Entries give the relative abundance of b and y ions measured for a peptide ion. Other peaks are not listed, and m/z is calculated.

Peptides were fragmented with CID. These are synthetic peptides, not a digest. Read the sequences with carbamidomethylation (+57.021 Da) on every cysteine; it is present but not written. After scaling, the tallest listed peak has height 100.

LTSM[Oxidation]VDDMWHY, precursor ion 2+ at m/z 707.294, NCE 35
215.139	3 = b2
302.171	3 = b3
319.140	16 = y2
433.661	2 = y6^2
449.206	7 = b4
505.219	16 = y3
548.275	10 = b5
556.712	5 = y8^2
600.228	55 = y9^2
616.757	100 = b10^2
636.260	19 = y4
650.752	22 = y10^2
663.302	12 = b6
751.287	18 = y5
778.329	11 = b7
866.314	60 = y6
909.369	5 = b8
965.382	44 = y7
1095.448	7 = b9
1112.418	10 = y8
1199.450	35 = y9
1232.507	4 = b10
1300.497	6 = y10

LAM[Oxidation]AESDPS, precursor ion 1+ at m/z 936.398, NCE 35
332.164	1 = b3
403.201	5 = b4
532.244	15 = b5
534.204	1 = y5
605.241	3 = y6
619.276	5 = b6
734.303	100 = b7
752.277	3 = y7
831.355	7 = b8

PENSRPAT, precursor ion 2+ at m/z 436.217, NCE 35
227.103	33 = b2
266.148	1 = y5^2
288.155	10 = y3
292.643	1 = b5^2
341.146	10 = b3
376.688	37 = b7^2
387.691	1 = y7^2
428.178	35 = b4
444.257	5 = y4
531.289	15 = y5
584.279	21 = b5
645.331	100 = y6
752.369	4 = b7
774.374	23 = y7

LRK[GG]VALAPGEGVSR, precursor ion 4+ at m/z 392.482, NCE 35
175.119	5 = y1
181.113	4 = y3^2
209.624	26 = y4^2
228.150	1 = b5^3
256.669	5 = b3^2
262.151	82 = y2
270.192	1 = b2
274.145	5 = y5^2
289.524	1 = b7^3
306.203	12 = b4^2
321.875	8 = b8^3
340.882	23 = b9^3
341.722	7 = b5^2
351.182	12 = y7^2
361.219	18 = y3
383.896	100 = b10^3
398.264	10 = b6^2
402.903	20 = b11^3
418.241	78 = y4
433.782	79 = b7^2
435.926	25 = b12^3
443.243	2 = y9^2
464.937	5 = b13^3
478.762	6 = y10^2
482.309	11 = b8^2
485.279	2 = y13^3
510.819	62 = b9^2
547.283	4 = y5
575.341	58 = b10^2
604.305	53 = y6
611.399	1 = b4
653.385	1 = b12^2
682.436	2 = b5
866.557	2 = b7

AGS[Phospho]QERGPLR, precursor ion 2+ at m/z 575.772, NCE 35
175.119	8 = y1
299.693	17 = y5^2
355.137	3 = b6^2
364.214	7 = y6^2
385.256	7 = y3
424.123	1 = b4
428.243	99 = y7^2
432.174	2 = b8^2
442.277	42 = y4
488.716	2 = b9^2
511.743	100 = y8^2
540.253	2 = y9^2
553.165	11 = b5
598.378	32 = y5
709.266	24 = b6
727.421	5 = y6
766.288	6 = b7
976.425	17 = b9

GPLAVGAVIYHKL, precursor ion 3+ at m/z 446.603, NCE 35
132.102	4 = y1
155.081	14 = b2
199.132	2 = y3^2
260.197	4 = y2
268.166	13 = b3
280.663	2 = y4^2
337.205	7 = y5^2
339.203	11 = b4
386.739	5 = y6^2
397.256	6 = y3
422.258	5 = y7^2
438.271	15 = b5
450.769	2 = y8^2
495.293	3 = b6
500.303	51 = y9^2
535.821	93 = y10^2
539.806	3 = b11^2
560.319	13 = y4
566.330	4 = b7
592.364	100 = y11^2
603.853	24 = b12^2
640.890	3 = y12^2
665.398	8 = b8
673.403	10 = y5
772.472	2 = y6
778.482	3 = b9
900.530	1 = y8

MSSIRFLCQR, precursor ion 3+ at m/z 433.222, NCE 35
219.080	5 = b2
306.112	2 = b3
418.228	1 = b7^2
440.235	1 = y6^2
463.208	2 = y3
496.777	4 = y7^2
540.293	38 = y8^2
575.297	2 = b5
583.809	100 = y9^2

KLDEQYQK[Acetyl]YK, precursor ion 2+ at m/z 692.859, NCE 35
242.186	10 = b2
307.661	3 = b5^2
310.176	17 = y2
357.213	25 = b3
386.205	2 = y5^2
389.193	4 = b6^2
450.235	4 = y6^2
453.222	1 = b7^2
480.282	36 = y3
486.256	18 = b4
514.756	7 = y7^2
538.275	14 = b8^2
572.269	2 = y8^2
608.340	24 = y4
614.314	9 = b5
619.806	8 = b9^2
628.812	40 = y9^2
771.404	56 = y5
777.378	13 = b6
899.462	43 = y6
905.436	18 = b7
1028.505	70 = y7
1075.542	49 = b8
1143.532	100 = y8
1238.605	45 = b9
1256.616	79 = y9

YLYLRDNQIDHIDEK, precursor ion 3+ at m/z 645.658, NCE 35
276.155	9 = y2
277.155	4 = b2
391.182	1 = y3
504.266	1 = y4
533.769	2 = b8^2
553.302	2 = b4
556.273	4 = y9^2
691.837	4 = y11^2
716.354	2 = b11^2
748.379	7 = y12^2
756.352	6 = y6
772.896	1 = b12^2
824.430	3 = b6
830.410	100 = b13^2
869.436	3 = y7
886.452	5 = y14^2
894.931	8 = b14^2
1066.532	2 = b8
1179.616	1 = b9
1294.643	1 = b10

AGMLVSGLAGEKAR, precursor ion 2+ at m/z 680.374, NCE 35
246.156	3 = y2
260.106	8 = b3
373.190	15 = b4
374.251	10 = y3
401.233	3 = y8^2
444.749	12 = y9^2
472.259	7 = b5
494.283	12 = y10^2
503.294	4 = y4
550.825	15 = y11^2
557.800	3 = b12^2
559.291	4 = b6
560.315	29 = y5
616.312	12 = b7
631.352	31 = y6
644.856	6 = y13^2
729.396	5 = b8
744.436	10 = y7
800.433	5 = b9
801.458	40 = y8
857.455	1 = b10
888.490	100 = y9
986.498	4 = b11
987.558	34 = y10
1100.642	3 = y11
1114.593	1 = b12
1185.630	4 = b13

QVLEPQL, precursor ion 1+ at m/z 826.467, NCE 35
260.160	2 = y2
341.218	2 = b3
357.213	100 = y3
470.261	26 = b4
486.256	7 = y4
567.314	2 = b5
599.340	9 = y5
695.372	9 = b6